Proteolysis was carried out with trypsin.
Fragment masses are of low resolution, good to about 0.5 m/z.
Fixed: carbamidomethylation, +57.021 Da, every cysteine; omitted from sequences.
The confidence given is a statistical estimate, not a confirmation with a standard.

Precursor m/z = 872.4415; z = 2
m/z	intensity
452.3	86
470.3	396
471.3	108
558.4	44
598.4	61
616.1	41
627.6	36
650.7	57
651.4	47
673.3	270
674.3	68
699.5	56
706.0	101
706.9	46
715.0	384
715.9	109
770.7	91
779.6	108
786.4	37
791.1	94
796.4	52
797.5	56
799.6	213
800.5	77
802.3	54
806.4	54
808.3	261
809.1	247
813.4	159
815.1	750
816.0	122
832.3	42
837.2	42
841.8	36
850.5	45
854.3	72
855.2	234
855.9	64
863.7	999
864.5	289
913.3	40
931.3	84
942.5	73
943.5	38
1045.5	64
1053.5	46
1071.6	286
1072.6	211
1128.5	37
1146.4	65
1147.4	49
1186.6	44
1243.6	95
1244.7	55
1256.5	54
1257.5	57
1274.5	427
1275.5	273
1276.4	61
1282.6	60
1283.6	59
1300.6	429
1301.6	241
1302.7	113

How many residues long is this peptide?
Number of residues: 16.

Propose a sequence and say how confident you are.
DAEKGGDEENTKPLLK (confidence 99%)

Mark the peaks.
[(452.3, "y4-H2O"), (470.3, "y4"), (471.3, "y4 iso1"), (598.4, "y5"), (673.3, "b7"), (674.3, "b7 iso1"), (699.5, "y6"), (706.0, "y13-H2O 2+"), (715.0, "y13 2+"), (779.6, "y14 2+"), (796.4, "y7-NH3"), (799.6, "b15 2+"), (802.3, "b8"), (813.4, "y7"), (815.1, "y15 2+"), (863.7, "prec-H2O 2+"), (913.3, "b9-H2O"), (931.3, "b9"), (942.5, "y8"), (943.5, "y8 iso1"), (1045.5, "b10"), (1053.5, "y9-H2O"), (1071.6, "y9"), (1072.6, "y9 iso1"), (1128.5, "b11-H2O"), (1146.4, "b11"), (1147.4, "b11 iso1"), (1186.6, "y10"), (1243.6, "y11"), (1244.7, "y11 iso1"), (1256.5, "b12-H2O"), (1257.5, "b12-NH3"), (1274.5, "b12"), (1275.5, "b12 iso1"), (1282.6, "y12-H2O"), (1300.6, "y12"), (1301.6, "y12 iso1")]

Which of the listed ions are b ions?
b7, b8, b9, b10, b11, b12 and b15.

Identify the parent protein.
Neural cell adhesion molecule 1 (A0A8W8L5W6), residues 819 to 834 (shared; other genes: 1).

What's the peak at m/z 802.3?
m/z 802.3 is labelled b8, which refers to the first 8 residues (DAEKGGDE), charge 1+.

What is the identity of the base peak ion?
Identity of m/z 863.7: prec-H2O 2+ - the whole peptide after loss of water.